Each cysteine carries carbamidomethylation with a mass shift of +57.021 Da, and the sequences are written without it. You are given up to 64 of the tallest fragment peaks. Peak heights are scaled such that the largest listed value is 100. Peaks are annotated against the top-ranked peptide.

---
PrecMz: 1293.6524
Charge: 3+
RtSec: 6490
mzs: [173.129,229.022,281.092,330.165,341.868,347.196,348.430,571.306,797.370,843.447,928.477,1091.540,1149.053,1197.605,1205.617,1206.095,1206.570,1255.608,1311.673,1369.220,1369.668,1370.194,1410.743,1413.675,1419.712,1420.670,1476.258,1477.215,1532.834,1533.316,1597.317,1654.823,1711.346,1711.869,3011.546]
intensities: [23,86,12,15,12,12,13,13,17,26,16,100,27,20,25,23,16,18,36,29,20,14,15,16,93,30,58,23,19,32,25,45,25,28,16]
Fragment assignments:
a2: 173.129
b3: 330.165
b5: 571.306
b7-18: 797.370
y7: 843.447
b8: 928.477
y21(2+): 1091.540
y22(2+): 1149.053
y11: 1197.605
y25(2+): 1311.673
y13: 1413.675
y27(2+): 1419.712
y28(2+): 1476.258
y30(2+): 1597.317
y31(2+): 1654.823
y32(2+): 1711.346
Matches:
* SLEQLDELITDLVIDSRPTAGQASEPAADCLGPQLR [0.90]
Mods: only the fixed ones; Chemical formula: C164H272N46O60S; Calculated monoisotopic mass: 3877.9368 Da; Explained intensity: 56%; Precursor neutral mass: 3877.935 Da

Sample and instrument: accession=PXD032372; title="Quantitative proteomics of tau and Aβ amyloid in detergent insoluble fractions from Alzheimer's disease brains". Sample species: Homo sapiens. Sample conditions: material: frontal cortex; clinical group: Alzheimer's disease. Proteolysis: trypsin. Precursors were fragmented using HCD; instrument: Orbitrap Eclipse.